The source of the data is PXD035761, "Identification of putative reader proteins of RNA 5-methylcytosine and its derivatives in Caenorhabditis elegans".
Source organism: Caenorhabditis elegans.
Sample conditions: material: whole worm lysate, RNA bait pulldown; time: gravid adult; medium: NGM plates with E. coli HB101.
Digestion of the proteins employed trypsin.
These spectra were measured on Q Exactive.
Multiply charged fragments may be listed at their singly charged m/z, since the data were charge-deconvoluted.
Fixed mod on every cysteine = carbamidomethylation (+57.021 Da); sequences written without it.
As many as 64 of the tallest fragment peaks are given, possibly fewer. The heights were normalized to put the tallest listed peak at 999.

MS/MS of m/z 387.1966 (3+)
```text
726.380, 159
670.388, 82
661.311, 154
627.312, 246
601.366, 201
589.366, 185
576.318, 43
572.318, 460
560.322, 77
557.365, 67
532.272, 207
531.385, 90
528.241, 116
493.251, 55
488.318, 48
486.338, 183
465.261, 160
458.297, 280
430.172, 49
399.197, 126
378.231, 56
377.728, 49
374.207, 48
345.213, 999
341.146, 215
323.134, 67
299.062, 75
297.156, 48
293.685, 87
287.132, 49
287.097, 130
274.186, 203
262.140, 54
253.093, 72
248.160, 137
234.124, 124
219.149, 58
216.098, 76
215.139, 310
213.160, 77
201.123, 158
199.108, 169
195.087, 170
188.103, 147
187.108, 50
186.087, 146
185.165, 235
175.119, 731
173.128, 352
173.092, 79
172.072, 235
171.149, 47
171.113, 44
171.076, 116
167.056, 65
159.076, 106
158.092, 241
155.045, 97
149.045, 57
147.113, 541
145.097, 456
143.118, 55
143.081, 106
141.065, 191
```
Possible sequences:
1. TANFVVEHDK | 99%
Modifications: none; Theoretical neutral mass: 1158.5669 Da; Backbone bonds with an ion: 8 of 9; Measured neutral mass: 1158.568 Da; Order taken from the database: T1-A2
Identified fragments: a2 at 145.10 | y1 at 147.11 | b2 at 173.09 | y2 at 262.14 | b3 at 287.13 | y3 at 399.20 | y4 at 528.24 | y5 at 627.31 | y6 at 726.38